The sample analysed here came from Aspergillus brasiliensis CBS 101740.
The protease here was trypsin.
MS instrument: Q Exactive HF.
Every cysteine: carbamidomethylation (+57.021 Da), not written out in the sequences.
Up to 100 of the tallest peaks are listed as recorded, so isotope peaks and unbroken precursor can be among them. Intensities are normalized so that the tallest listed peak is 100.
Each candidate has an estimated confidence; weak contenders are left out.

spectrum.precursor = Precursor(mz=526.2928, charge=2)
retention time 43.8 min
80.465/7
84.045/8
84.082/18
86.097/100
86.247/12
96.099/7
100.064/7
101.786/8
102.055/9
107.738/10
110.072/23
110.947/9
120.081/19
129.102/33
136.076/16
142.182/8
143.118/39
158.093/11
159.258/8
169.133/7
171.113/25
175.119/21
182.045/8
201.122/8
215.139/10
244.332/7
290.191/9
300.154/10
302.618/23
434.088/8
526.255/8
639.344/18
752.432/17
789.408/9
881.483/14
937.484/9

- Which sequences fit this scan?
  AVELLSTYR
Conf.: very strong

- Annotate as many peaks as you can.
  Imm-E-H2O (84.045), Imm-L/I (86.097), Imm-E (102.055), Imm-Y (136.076), a2 (143.118), y1-NH3 (158.093), b2 (171.113), y1 (175.119), int(LS) (201.122), b3 (300.154), y5 (639.344), y6 (752.432), y7 (881.483)

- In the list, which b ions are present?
  b2 and b3.